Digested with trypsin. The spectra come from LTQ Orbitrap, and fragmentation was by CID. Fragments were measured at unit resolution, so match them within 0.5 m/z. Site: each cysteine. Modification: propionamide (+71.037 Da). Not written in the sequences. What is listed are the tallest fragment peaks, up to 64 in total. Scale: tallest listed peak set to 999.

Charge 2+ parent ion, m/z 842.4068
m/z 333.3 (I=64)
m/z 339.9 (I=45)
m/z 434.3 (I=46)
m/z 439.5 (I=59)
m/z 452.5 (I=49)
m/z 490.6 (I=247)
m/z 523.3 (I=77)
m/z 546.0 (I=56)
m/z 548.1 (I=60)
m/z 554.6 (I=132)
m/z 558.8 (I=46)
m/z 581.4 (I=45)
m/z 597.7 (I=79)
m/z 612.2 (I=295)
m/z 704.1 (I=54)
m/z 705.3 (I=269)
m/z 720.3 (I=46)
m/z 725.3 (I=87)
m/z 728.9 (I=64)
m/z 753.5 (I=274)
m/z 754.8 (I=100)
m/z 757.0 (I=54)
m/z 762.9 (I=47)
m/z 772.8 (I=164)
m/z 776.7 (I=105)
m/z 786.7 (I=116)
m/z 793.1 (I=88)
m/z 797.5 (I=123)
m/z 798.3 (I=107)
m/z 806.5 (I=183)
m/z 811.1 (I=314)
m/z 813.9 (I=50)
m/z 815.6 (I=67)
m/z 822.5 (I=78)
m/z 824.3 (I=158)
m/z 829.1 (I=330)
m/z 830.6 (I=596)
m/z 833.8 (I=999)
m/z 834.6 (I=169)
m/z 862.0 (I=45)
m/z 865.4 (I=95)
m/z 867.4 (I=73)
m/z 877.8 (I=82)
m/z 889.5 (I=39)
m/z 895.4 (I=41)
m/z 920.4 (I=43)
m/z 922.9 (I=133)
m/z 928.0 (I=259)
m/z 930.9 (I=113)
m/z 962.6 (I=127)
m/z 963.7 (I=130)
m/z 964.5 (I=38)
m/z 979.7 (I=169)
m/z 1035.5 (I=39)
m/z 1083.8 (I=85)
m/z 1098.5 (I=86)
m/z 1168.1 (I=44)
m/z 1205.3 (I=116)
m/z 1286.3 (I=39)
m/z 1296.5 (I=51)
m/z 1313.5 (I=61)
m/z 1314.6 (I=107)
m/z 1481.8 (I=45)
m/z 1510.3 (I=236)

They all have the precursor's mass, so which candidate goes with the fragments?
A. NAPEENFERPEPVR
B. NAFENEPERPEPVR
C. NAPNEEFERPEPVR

The peptide is NAFENEPERPEPVR (B). Ion matches (b and y): 4 for A, 10 for B and 4 for C.

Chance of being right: 99%
Peak labels:
ion	m/z
y6	753.5
y8	979.7
y8^2	490.6
y10^2	612.2
b3	333.3
b6	705.3
b11	1313.5
y7-NH3	865.4
y8-NH3	962.6
b11-NH3	1296.5
a4	434.3
a5	548.1
precursor-H2O^2	833.8